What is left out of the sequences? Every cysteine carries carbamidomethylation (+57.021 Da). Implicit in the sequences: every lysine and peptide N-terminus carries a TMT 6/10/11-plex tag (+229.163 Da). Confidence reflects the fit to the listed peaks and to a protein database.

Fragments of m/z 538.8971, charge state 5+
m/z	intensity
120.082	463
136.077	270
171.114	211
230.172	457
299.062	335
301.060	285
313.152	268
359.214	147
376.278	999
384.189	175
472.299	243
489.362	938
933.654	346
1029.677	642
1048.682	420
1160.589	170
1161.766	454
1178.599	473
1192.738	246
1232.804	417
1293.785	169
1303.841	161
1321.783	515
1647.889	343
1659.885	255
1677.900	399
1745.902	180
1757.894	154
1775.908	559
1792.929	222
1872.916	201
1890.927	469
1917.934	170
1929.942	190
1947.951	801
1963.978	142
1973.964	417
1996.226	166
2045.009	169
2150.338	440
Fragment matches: 376.278: y1 +K, 489.362: y2 +I, 359.214: b1 +E, 472.299: b2 +L, 1029.677: b5 +LSK, 1192.738: b6 +Y, 1321.783: b7 +E, 1775.908: b11, 1890.927: b12 +D, 1757.894: b11-H2O, 1872.916: b12-H2O, 1973.964: b13-H2O, 1293.785: a7, 120.082: imm(F), 136.077: imm(Y), 230.172: tag ion
Possible sequences:
#1 ELLSKYEFPGDDTPIIK + a calcium ion in place of two protons (+37.947 Da) (site open) - very likely, 90%

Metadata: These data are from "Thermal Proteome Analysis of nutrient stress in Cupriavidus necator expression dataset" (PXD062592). The biological source of the sample is Cupriavidus necator H16. Experimental condition: strain: H16; material: cells. Digestion enzyme: trypsin. MS/MS acquired on Q Exactive. Processing: isotope clusters collapsed and converted to charge 1; other peaks left as measured.